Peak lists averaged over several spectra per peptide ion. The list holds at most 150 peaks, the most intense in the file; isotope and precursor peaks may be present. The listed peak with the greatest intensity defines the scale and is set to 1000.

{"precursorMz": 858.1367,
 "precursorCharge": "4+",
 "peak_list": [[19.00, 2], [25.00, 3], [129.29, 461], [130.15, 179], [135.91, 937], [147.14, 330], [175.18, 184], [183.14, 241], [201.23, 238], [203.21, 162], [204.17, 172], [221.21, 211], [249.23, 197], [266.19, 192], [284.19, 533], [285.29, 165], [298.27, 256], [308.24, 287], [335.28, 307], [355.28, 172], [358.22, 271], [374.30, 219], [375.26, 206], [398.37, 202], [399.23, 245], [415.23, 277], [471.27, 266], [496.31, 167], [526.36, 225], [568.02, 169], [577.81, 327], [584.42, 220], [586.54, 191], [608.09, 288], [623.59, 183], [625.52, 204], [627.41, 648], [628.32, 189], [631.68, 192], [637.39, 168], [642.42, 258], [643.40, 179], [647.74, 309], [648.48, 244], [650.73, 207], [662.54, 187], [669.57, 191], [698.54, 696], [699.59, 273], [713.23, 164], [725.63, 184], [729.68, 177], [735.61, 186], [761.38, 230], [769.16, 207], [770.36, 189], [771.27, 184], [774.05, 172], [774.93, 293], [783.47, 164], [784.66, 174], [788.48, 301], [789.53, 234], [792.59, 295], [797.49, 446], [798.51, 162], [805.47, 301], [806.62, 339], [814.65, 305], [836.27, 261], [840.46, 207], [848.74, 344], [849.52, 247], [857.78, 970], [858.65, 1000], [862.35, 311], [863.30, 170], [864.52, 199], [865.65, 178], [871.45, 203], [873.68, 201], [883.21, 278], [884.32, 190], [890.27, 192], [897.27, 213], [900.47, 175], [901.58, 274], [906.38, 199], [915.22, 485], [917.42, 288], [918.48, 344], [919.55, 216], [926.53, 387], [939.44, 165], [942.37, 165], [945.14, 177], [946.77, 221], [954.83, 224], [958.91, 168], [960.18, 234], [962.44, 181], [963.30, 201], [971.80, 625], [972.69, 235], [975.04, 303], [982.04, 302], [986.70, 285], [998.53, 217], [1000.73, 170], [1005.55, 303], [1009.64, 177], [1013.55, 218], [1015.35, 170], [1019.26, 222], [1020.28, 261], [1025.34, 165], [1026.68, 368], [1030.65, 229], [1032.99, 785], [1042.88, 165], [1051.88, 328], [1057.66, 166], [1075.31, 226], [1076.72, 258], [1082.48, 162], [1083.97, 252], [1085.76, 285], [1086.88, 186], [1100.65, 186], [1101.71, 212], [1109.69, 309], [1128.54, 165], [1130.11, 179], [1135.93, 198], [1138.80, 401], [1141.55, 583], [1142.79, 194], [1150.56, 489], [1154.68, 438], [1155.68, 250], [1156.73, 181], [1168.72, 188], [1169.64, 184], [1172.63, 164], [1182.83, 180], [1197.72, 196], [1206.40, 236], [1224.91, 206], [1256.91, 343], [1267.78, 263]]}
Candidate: YGNPPIYITEN(deam)GM(ox)GDVDHGDLPMEVALDDHK (0.99)
Formula: C148H221N37O53S2 | Theoretical neutral mass: 3428.5177 Da | Intensity explained: 23% | Bond coverage: 17 of 30
Peak assignments: {"147.14": "y1", "221.21": "b2", "266.19": "y2-H2O", "284.19": "y2", "335.28": "b3", "399.23": "y3", "415.23": "b4-NH3", "496.31": "y4-H2O", "577.81": "y10++", "627.41": "y5", "628.32": "y5 iso1", "642.42": "b6", "698.54": "y6", "699.59": "y6 iso1", "797.49": "y7", "798.51": "y7 iso1", "805.47": "b7", "918.48": "b8 or b17-H2O++", "926.53": "y8", "982.04": "y18++", "1057.66": "y9", "1138.80": "b21++", "1141.55": "y21++", "1154.68": "y10", "1155.68": "y10 iso1", "1256.91": "y23++", "1267.78": "y11"}

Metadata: This one is from Zea mays. Fragmentation method: HCD. Fragment masses are of low resolution, good to about 0.5 m/z.